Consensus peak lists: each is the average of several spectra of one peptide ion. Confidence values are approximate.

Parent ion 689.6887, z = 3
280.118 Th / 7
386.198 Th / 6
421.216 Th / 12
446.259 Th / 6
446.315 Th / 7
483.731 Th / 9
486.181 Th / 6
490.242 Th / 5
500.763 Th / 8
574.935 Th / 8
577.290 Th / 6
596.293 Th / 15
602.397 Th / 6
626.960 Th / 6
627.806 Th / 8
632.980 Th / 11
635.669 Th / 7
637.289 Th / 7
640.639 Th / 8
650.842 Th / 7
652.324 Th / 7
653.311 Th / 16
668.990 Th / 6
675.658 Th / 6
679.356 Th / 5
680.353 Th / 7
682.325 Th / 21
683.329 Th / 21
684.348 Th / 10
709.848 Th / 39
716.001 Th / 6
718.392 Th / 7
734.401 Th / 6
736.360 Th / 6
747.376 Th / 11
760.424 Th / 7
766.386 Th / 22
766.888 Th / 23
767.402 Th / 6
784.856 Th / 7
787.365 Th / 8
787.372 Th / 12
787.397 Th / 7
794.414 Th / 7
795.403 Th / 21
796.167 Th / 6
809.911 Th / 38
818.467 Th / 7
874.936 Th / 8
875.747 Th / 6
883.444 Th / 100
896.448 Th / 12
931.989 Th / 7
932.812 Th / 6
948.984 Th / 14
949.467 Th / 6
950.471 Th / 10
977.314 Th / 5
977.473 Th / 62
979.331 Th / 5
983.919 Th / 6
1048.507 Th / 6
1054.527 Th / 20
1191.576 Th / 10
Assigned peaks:
y8-H2O²⁺ 490.242
b11-H2O²⁺ 577.290
y10²⁺ 596.293
b12-H2O²⁺ 627.806
y16³⁺ 632.980
y11²⁺ 653.311
y5 682.325
b13-H2O²⁺ 684.348
y12²⁺ 709.848
y13²⁺ 766.386
y13²⁺ M+1 766.888
y13²⁺ M+2 767.402
y6 795.403
y14²⁺ 809.911
y15-NH3²⁺ 874.936
y15²⁺ 883.444
y7 896.448
y17²⁺ 977.473
y9 1054.527
y10 1191.576
First choice: LGMFSLINHGTTLC[Carbamidomethyl]YAIR - near certain
Theoretical neutral mass: 2066.0441 Da; Matched intensity: 58%; Backbone bonds with an ion: 12 of 17

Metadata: Sample from Zea mays. The technique used to fragment the peptides was CID.